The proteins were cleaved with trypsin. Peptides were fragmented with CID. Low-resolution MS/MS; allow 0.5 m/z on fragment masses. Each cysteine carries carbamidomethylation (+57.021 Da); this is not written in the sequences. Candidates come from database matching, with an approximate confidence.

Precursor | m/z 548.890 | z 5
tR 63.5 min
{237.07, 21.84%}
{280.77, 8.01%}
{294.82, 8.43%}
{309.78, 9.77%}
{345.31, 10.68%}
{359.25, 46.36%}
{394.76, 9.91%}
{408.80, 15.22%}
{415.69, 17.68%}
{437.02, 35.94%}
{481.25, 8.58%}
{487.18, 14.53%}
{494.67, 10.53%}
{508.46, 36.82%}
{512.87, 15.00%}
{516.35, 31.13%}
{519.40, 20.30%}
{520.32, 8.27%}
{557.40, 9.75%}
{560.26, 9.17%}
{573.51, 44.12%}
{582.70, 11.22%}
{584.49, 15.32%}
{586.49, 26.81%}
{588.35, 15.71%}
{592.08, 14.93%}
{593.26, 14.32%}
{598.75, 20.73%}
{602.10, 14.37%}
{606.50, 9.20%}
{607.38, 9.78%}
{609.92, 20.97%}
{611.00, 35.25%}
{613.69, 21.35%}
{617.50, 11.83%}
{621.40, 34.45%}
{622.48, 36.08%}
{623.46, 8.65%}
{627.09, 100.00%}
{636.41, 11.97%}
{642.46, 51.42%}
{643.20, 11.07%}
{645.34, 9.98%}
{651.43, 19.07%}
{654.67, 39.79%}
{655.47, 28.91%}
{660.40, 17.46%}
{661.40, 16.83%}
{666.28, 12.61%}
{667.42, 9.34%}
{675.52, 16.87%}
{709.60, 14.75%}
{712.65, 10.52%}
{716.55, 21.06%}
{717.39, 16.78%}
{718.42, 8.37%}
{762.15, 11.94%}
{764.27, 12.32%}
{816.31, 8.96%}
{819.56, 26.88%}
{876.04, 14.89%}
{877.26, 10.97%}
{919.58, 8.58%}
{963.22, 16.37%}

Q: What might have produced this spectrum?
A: VHITHEVSSLDTLHALIAHM(+15.99)FPQK (prob. 0.99)

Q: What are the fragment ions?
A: 237.07 = b2; 294.82 = b5^2; 359.25 = b6^2; 408.80 = b7^2; 508.46 = y13^3; 519.40 = y4; 520.32 = y4 13C; 586.49 = y10^2; 588.35 = b5; 609.92 = b11^2; 642.46 = y17^3; 660.40 = b12^2; 666.28 = y5; 762.15 = y13^2; 816.31 = b7; 819.56 = y14^2; 876.04 = y15^2; 919.58 = y16^2; 963.22 = y17^2